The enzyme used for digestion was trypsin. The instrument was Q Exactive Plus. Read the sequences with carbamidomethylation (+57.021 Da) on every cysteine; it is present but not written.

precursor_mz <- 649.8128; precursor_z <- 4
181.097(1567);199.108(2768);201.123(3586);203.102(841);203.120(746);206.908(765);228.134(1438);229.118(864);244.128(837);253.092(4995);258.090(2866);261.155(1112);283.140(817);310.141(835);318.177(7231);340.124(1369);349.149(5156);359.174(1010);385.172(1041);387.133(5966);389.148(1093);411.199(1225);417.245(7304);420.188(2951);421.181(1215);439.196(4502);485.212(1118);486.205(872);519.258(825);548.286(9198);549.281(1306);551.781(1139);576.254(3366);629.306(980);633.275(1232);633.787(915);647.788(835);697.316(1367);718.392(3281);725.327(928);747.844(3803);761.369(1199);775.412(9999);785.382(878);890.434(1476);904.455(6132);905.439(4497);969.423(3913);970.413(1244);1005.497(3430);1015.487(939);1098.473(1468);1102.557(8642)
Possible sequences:
1. HDSVHGKFPCEVTPTEGGIMVGNK - confident
Calculated mass: 2595.2210 Da | Precursor error: +0.4 ppm | Backbone bonds with an ion: 17 of 23 | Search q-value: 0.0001 | Source protein: Glyceraldehyde-3-phosphate dehydrogenase (PBANKA_1326400, A0A509AQ04) | Organism: Plasmodium berghei | Measured neutral mass: 2595.222 Da | Residues the ladder does not order: H1-D2, F8-P9, C10-E11, P14-T15, G18-I19, N23-K24
Peaks accounted for:
- 261.16: y2
- 318.18: y3
- 417.25: y4
- 548.29: y5
- 718.39: y7
- 775.41: y8
- 904.46: y9
- 1102.56: y11
- 551.78: y11^2+
- 253.09: b2
- 340.12: b3
- 439.20: b4
- 576.25: b5
- 633.28: b6
- 761.37: b7
- 1005.50: b9
- 647.79: b11^2+
- 697.32: b12^2+
- 747.84: b13^2+
- 244.13: y2-NH3
- 421.18: b4-H2O
- 890.43: b8-H2O
- 411.20: a4
- 181.10: int. TP-H2O
- 199.11: int. TP
- 201.12: int. VT
- 228.13: int. GGI
- 229.12: int. EV
- 258.09: int. PC
- 359.17: int. GGIM
- 385.17: int. PTEG
- 387.13: int. PCE
- 389.15: int. CEV
- 486.21: int. PCEV